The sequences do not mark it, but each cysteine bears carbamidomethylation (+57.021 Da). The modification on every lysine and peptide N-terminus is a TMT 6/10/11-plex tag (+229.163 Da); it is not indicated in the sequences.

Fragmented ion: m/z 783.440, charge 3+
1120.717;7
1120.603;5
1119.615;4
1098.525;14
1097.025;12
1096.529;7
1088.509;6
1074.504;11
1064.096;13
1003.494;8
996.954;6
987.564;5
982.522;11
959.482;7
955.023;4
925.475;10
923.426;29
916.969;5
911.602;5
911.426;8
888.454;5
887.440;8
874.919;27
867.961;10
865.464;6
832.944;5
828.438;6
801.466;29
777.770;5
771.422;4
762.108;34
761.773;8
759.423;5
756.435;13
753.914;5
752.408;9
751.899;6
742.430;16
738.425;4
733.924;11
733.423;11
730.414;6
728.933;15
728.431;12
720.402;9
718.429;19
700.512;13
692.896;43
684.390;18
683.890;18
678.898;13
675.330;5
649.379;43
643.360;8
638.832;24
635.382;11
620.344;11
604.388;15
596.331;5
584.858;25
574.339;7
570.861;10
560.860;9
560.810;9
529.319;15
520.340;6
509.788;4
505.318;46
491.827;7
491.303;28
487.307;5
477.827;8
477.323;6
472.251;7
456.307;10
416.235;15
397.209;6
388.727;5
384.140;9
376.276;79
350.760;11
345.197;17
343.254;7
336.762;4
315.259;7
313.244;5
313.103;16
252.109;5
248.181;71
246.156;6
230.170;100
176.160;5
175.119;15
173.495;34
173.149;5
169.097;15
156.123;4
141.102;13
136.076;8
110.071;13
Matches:
* IKPNAGEESVM(ox)NLDK [confident]
Modified residues: oxidation on M11; Molecular formula: C93[13C]12H177N22[15N]3O32S; Theoretical neutral mass: 2347.3026 Da; Precursor neutral mass: 2347.298 Da; Specificity: one end was not made by the enzyme; Order taken from the database: P3-N4
Peak identities:
376.276 y1
491.303 y2
246.156 y2(2+)
604.388 y3
718.429 y4
865.464 y5
343.254 b1
700.512 b2
350.760 b2(2+)
911.602 b4
456.307 b4(2+)
491.827 b5(2+)
520.340 b6(2+)
584.858 b7(2+)
649.379 b8(2+)
692.896 b9(2+)
742.430 b10(2+)
801.466 y5-64
987.564 y7-64
675.330 y10-17(2+)
683.890 b9-18(2+)
733.423 b10-18(2+)
315.259 a1
762.108 prec-64(3+)
777.770 prec-17(3+)
230.170 cleaved tag
684.390 b9-18(2+) 13C
733.924 b10-18(2+) 13C

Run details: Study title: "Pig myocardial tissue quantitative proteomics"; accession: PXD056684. Source organism: Sus scrofa domesticus. Conditions of this sample: strain: Large White; material: myocardial tissue. Digestion of the proteins employed trypsin. Which instrument and fragmentation? Orbitrap Fusion and HCD.